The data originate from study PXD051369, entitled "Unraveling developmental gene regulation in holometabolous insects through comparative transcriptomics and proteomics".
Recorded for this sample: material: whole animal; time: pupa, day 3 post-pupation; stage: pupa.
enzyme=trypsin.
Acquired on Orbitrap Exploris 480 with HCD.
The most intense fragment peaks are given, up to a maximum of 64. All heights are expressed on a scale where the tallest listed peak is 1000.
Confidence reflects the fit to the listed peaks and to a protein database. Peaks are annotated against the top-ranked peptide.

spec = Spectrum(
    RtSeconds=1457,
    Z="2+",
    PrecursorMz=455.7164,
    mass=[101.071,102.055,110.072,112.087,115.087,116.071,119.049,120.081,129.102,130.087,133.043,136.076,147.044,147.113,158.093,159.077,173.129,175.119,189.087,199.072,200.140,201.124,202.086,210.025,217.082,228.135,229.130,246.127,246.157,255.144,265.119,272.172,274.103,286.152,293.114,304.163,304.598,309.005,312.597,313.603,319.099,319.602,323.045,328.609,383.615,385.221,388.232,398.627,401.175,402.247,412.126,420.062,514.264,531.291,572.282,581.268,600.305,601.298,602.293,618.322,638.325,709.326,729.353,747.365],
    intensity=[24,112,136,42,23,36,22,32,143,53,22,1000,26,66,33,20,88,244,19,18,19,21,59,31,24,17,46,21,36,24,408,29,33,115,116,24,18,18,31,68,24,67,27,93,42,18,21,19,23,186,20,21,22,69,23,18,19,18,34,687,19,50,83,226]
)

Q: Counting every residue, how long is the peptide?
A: 8 amino acid residues.

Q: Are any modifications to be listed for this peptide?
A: Modifications to report: none.

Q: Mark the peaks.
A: y1 (175.119), y2 (246.157), y4 (402.247), y5 (531.291), y6 (618.322), y7 (747.365), b2 (293.114), y1-NH3 (158.093), y2-NH3 (229.130), y4-NH3 (385.221), y5-NH3 (514.264), y6-H2O (600.305), y6-NH3 (601.298), y7-H2O (729.353), a2 (265.119), ES-CO internal (189.087), ES-H2O internal (199.072), ES internal (217.082), GVA internal (228.135), SEG internal (274.103), immonium E (102.055), immonium R-NH3 (112.087), immonium Y (136.076)

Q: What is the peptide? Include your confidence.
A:
- YESEGVAR - 0.99

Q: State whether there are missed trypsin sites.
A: It has none.

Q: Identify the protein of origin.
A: Myosin heavy chain, muscle (P82210), residues 3 to 10; number of other genes with the same peptide: 27.

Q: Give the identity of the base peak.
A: The peak at m/z 136.076 is assigned to immonium Y, which represents the immonium ion of tyrosine.

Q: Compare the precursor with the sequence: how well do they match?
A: The theoretical value, m/z 455.7169, yields a relative error of -1.1 ppm.